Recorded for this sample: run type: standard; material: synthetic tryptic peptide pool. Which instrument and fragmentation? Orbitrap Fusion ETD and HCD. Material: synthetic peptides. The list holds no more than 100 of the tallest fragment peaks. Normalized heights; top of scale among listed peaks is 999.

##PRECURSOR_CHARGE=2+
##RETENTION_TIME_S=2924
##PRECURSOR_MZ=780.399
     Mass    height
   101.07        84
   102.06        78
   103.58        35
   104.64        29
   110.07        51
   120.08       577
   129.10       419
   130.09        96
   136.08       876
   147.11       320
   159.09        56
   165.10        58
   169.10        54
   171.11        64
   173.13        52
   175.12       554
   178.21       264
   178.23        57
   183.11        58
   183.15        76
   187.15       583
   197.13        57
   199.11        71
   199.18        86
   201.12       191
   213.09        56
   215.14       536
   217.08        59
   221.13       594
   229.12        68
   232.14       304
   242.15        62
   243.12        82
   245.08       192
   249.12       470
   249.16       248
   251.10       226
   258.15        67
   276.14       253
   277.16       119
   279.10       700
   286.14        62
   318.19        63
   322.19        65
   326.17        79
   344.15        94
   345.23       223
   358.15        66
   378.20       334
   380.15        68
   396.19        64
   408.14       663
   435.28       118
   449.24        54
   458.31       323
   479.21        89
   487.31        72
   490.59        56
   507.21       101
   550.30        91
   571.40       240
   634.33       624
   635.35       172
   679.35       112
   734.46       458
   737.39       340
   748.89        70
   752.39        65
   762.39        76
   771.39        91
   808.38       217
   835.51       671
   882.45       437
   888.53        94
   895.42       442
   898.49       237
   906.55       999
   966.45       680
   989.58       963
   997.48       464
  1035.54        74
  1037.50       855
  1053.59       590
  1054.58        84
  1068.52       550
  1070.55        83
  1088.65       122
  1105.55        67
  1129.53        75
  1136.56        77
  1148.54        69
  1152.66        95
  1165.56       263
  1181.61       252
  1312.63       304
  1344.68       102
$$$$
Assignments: 102.06 (imm E), 136.08 (imm Y), 175.12 (y1), 232.14 (y2), 251.10 (a2), 279.10 (b2), 344.15 (int DEV), 345.23 (y3), 378.20 (int TYI), 380.15 (a3), 408.14 (b3), 449.24 (int ATYI), 458.31 (y4), 479.21 (a4), 507.21 (b4), 571.40 (y5), 734.46 (y6), 771.39 (precursor-18^2+), 835.51 (y7), 888.53 (y8-18), 906.55 (y8), 989.58 (y9-64), 1053.59 (y9), 1054.58 (y9 isotope), 1088.65 (y10-64), 1152.66 (y10)
Best match: YDEVM[Oxidation]ATYILLGR
P(correct): 99%
Other contenders: none close
Modifications: oxidation on M5
Share of listed intensity explained: 40%
Cleavages seen: 11 of 12
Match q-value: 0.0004
Neutral mass: 1558.783 Da
Stretches of unproven order: Y1-D2
Probable second peptide in the scan: TFFQAASEEDIFR, 2+, precursor 780.87. Ions: 249.12 (b2), 322.19 (y2), 396.19 (b3), 435.28 (y3), 550.30 (y4), 679.35 (y5), 808.38 (y6), 895.42 (y7), 966.45 (y8), 1037.50 (y9), 1165.56 (y10), 1312.63 (y11)